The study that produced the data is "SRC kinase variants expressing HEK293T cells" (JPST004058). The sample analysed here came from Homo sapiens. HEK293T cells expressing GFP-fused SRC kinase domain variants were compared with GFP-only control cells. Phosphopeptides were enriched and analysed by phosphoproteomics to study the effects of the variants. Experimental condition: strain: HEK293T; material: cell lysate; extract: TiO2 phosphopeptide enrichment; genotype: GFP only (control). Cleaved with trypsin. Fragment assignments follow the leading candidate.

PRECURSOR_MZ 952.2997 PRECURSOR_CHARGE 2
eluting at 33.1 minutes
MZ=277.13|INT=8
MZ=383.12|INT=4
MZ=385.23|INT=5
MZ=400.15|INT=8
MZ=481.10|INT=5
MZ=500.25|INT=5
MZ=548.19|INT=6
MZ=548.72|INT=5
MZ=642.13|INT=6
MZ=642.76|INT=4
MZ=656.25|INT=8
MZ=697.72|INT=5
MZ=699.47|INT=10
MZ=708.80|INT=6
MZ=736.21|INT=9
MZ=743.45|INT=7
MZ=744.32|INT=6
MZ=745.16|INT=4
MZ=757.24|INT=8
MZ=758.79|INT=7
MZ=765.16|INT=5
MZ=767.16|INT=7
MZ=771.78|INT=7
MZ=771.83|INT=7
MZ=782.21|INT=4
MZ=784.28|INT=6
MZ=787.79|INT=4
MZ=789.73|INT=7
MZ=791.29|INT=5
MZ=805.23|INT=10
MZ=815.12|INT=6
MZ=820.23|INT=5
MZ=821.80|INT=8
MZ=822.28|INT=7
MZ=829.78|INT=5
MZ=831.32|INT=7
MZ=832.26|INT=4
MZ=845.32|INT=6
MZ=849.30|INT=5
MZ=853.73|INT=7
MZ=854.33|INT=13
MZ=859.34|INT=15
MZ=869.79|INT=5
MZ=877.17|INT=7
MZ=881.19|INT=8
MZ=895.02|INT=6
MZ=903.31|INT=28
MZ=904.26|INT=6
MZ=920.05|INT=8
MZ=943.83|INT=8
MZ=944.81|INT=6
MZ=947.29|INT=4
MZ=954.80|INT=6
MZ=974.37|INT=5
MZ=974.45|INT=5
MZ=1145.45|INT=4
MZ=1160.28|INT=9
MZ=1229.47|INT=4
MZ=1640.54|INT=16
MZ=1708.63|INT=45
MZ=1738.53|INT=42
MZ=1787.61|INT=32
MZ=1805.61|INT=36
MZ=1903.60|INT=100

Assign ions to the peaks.
ion	m/z
y8	1160.28
b4	500.25
b6 +ED	744.32
b7 +D	859.34
b8 +D	974.37
b12++	805.23
b13 +E	1738.53
y6-H3PO4	832.26
y7-H3PO4	947.29
b10-H3PO4	1229.47
b13-H3PO4	1640.54
p-H3PO4++	903.31
p	1903.60

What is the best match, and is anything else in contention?
EVRDEDDDWS(+79.97)S(+79.97)DEF
How sure: 99%

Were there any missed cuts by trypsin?
1 skipped, after R3.

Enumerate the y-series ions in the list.
y8.